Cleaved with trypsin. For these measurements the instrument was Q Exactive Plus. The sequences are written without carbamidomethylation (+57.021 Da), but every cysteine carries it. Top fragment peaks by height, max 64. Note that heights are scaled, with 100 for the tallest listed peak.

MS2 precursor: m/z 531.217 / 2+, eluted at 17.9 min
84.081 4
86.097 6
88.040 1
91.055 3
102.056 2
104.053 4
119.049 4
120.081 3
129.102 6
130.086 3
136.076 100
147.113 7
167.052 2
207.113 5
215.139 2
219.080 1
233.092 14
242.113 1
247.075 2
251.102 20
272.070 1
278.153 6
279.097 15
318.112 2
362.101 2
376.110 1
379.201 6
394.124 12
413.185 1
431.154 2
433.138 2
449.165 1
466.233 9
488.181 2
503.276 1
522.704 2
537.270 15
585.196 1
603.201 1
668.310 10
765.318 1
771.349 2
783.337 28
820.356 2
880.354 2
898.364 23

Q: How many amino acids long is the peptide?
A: 9 residues long.

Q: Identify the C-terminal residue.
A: Lysine, i.e. K.

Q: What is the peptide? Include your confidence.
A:
* YDDMASTMK	near certain

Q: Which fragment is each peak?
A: 84.081 [immonium K-17]; 88.040 [immonium D]; 104.053 [immonium M]; 129.102 [y_1-18]; 130.086 [y_1-17]; 136.076 [immonium Y]; 147.113 [y_1]; 219.080 [internal-DM-28]; 247.075 [internal-DM]; 251.102 [a_2]; 278.153 [y_2]; 279.097 [b_2]; 318.112 [internal-DMA]; 362.101 [internal-DDM]; 376.110 [b_3-18]; 379.201 [y_3]; 394.124 [b_3]; 433.138 [internal-DDMA]; 466.233 [y_4]; 522.704 [parent-17^2]; 537.270 [y_5]; 668.310 [y_6]; 783.337 [y_7]; 880.354 [y_8-18]; 898.364 [y_8]

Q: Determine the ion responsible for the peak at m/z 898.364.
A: That's y_8 at m/z 898.364, in other words the last 8 residues (DDMASTMK), charge 1+.

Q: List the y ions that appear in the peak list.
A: y1, y2, y3, y4, y5, y6, y7 and y8.